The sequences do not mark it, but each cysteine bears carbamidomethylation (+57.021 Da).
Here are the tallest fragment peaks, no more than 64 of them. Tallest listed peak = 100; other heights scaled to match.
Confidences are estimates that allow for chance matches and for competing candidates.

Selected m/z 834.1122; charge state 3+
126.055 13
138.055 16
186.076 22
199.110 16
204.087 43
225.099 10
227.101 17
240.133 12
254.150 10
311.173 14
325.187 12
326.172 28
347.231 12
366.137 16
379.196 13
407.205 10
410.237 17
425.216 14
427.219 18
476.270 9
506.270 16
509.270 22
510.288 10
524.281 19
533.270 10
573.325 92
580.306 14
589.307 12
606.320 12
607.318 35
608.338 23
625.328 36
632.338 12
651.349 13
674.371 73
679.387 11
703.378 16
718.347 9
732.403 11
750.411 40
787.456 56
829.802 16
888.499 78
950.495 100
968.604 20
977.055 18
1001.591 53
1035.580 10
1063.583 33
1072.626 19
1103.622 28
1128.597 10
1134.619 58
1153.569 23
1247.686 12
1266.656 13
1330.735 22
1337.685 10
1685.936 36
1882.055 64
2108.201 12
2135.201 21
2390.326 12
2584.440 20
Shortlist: {"HSVTVTPLDLALTITPEVTK with O-linked sugar of composition HexNAc1Hex1 (+365.132 Da); the site is not settled": "90%"}
Assignments: {"138.06": "HexNAc fragment", "186.08": "HexNAc-H2O", "199.11": "int. TP", "204.09": "HexNAc", "225.10": "b2", "227.10": "int. PE", "326.17": "int. PLD", "347.23": "y3", "366.14": "HexHexNAc", "407.21": "b4-H2O", "425.22": "b4", "427.22": "int. TPLD", "476.27": "y4", "506.27": "b5-H2O", "524.28": "b5", "573.33": "y5", "607.32": "b6-H2O", "625.33": "b6", "674.37": "y6", "787.46": "y7", "888.50": "y8", "950.50": "b9", "1001.59": "y9", "1035.58": "a10", "1063.58": "b10", "1072.63": "y10", "1134.62": "b11", "1247.69": "b12", "1330.74": "b13-H2O", "2135.20": "Y0"}

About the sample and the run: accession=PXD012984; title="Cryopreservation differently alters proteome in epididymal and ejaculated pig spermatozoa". The sample was prepared from Sus scrofa domesticus. Protease for the digest: trypsin. The spectra were recorded on TripleTOF 5600.